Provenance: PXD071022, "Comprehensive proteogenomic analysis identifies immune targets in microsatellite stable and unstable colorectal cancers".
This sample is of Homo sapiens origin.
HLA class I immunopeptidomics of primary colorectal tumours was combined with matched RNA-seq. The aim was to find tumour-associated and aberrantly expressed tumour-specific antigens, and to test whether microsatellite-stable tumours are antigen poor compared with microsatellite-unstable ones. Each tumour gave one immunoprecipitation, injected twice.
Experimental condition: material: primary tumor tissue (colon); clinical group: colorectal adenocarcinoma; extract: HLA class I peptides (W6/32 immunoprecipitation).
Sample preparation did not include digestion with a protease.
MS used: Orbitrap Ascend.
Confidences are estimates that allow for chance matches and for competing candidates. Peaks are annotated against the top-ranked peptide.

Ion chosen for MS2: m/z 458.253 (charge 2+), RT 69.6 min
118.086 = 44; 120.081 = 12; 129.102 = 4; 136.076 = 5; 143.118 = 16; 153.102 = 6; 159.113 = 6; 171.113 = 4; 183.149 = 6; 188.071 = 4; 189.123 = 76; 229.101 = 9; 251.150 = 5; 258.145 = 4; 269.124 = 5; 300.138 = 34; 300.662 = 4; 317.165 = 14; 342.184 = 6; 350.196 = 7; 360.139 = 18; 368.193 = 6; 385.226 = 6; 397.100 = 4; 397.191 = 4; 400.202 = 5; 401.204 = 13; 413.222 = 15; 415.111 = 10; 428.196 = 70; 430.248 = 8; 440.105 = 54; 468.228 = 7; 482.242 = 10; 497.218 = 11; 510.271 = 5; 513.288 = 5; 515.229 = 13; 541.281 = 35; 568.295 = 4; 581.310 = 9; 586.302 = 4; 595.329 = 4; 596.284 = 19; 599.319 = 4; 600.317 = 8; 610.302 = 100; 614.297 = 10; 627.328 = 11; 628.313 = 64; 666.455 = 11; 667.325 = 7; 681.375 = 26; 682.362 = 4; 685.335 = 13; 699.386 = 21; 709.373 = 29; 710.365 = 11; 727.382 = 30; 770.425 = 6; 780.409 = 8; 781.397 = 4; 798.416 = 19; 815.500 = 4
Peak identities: 118.086: y1 +V, 189.123: y2 +A, 342.184: b3 +LPM, 413.222: b4 +A, 541.281: b5 +Q, 628.313: b6 +S, 727.382: b7 +V, 798.416: b8 +A, 171.113: y2-18, 610.302: b6-18, 709.373: b7-18, 780.409: b8-18, 781.397: b8-17, 183.149: a2, 385.226: a4, 513.288: a5, 600.317: a6, 699.386: a7, 770.425: a8, 229.101: int. PM, 258.145: int. SVA, 300.138: int. PMA, 428.196: int. PMAQ, 515.229: int. PMAQS, 614.297: int. PMAQSV
Possible peptides:
- LPMAQSVAV, probability 0.99
Chemical formula: C40H70N10O12S
Matched intensity: 63%
Backbone bonds with an ion: 6 of 8
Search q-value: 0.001
Protein: DAZ-associated protein 2 (DAZAP2, Q15038)
Location: 72-80
Organism: Homo sapiens
Precursor neutral mass: 914.491 Da
Order taken from the database: L1-M3